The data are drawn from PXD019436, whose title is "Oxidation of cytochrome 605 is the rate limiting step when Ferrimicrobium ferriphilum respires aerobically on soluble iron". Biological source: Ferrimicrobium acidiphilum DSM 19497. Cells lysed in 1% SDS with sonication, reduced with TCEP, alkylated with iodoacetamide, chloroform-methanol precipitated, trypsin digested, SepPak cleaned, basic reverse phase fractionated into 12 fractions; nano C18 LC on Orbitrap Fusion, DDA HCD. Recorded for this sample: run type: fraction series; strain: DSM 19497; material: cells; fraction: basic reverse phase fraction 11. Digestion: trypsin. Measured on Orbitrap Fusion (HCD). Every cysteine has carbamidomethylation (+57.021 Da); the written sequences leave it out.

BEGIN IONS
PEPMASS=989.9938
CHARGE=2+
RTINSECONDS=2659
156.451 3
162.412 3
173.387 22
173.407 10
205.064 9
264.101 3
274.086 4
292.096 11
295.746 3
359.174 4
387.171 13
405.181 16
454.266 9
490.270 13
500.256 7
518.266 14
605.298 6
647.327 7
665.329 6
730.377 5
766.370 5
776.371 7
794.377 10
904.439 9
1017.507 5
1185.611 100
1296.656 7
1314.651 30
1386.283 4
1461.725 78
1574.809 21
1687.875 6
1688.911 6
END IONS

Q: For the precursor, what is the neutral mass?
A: 1977.973 Da, from (m/z − 1.00728) × 2.

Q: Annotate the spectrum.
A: 205.064 [b2] | 264.101 [a3] | 274.086 [b3-H2O] | 292.096 [b3] | 387.171 [b4-H2O] | 405.181 [b4] | 454.266 [b5-CH4SO] | 490.270 [a5] | 500.256 [b5-H2O] | 518.266 [b5] | 605.298 [y5] | 647.327 [b6-H2O] | 665.329 [b6] | 730.377 [b7-CH4SO] | 776.371 [b7-H2O] | 794.377 [b7] | 904.439 [y8] | 1017.507 [y9] | 1185.611 [y11] | 1296.656 [y12-H2O] | 1314.651 [y12] | 1461.725 [b14] | 1574.809 [y14] | 1687.875 [y15]

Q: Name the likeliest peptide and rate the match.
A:
- M(ox)GSLIFEPALADLSDIDR 0.99

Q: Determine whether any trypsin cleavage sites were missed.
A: No, none.

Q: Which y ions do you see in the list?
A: y5, y8, y9, y11, y12, y14 and y15.

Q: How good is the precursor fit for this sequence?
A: The calculated m/z is 989.9931, so the error is +0.7 ppm.